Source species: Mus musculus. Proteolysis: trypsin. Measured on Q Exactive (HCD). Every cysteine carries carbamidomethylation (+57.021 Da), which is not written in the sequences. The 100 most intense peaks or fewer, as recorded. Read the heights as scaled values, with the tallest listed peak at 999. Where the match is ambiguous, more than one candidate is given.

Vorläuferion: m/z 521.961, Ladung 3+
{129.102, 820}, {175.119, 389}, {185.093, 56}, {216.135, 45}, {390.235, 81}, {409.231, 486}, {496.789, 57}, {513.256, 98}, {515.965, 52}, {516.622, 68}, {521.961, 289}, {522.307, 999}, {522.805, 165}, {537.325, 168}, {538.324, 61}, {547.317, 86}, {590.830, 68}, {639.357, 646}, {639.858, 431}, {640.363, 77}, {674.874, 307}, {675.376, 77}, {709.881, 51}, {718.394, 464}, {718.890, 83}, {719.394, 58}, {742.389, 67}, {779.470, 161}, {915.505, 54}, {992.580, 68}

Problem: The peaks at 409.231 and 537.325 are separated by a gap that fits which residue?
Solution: That is a gap of 128.094, so it matches lysine (K) (residue mass 128.095).

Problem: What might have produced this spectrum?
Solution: KSAPSTGGVK[GG]KPHR (confidence 0.98)

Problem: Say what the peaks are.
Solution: 639.357 = y(11)^2 | 409.231 = y(3) | 718.394 = y(13)^2 | 639.858 = y(11)^2 13C | 175.119 = y(1) | 674.874 = y(12)^2 | 521.961 = precursor^3 | 537.325 = y(4) | 779.470 = y(5) | 547.317 = y(9)^2 | 718.890 = y(13)^2 13C | 390.235 = y(5)^2 | 640.363 = y(11)^2 13C2 | 675.376 = y(12)^2 13C | 590.830 = y(10)^2 | 992.580 = y(8) | 538.324 = y(4) 13C | 719.394 = y(13)^2 13C2 | 496.789 = y(8)^2 | 185.093 = internal PS | 515.965 = precursor-H2O^3 | 709.881 = y(13)-NH3^2 | 216.135 = b(2)

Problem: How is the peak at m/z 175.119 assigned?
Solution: mz=175.119; ion=y(1); description=the last residue (R), charge 1+

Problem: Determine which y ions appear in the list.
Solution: y1, y3, y4, y5, y8, y9, y10, y11, y12 and y13.

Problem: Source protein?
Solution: Histone H3.3 (H3-3a, P84244), residues 28 to 41; number of other genes with the same peptide: 2.